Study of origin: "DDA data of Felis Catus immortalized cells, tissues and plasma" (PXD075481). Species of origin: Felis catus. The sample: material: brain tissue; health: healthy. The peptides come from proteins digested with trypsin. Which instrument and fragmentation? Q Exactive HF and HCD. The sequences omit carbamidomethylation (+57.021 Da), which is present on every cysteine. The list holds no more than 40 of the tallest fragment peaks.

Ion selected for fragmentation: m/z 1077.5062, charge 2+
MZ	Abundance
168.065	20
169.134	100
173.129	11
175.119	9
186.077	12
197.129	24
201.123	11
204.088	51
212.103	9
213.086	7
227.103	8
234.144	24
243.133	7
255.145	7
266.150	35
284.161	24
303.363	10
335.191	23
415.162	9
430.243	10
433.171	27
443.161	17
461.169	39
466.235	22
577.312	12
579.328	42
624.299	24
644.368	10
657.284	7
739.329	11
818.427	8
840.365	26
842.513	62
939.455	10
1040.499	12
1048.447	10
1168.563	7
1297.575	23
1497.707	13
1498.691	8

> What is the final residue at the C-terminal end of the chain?
Residue: lysine (K).

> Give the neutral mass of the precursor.
(m/z − 1.00728) × 2 = 2152.998 Da.

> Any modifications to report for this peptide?
Yes. To report: cyclisation to pyroglutamate on the N-terminus.

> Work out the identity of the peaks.
234.144 [y2 +SK]; 335.191 [y3 +T]; 466.235 [y4 +M]; 624.299 [y6 +SA]; 739.329 [y7 +D]; 840.365 [y8 +T]; 939.455 [y9 +V]; 1040.499 [y10 +T]; 1168.563 [y11 +Q]; 1297.575 [y12 +E]; 1497.707 [y14 +SL]; 461.169 [b4]; 657.284 [b6 +PV]; 443.161 [b4-H2O]; 433.171 [a4]; 266.150 [internal PVS-H2O]; 284.161 [internal PVS]

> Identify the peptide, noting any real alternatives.
[Gln->pyro-Glu]-QDSFPVSLEQTVTDSAMTSK
How sure: very strong, 99%

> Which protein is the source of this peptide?
Microtubule-associated protein (MAP2, A0ABI7YUH5), residues 661 to 680.

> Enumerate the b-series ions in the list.
b4 and b6.

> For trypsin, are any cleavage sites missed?
There are none.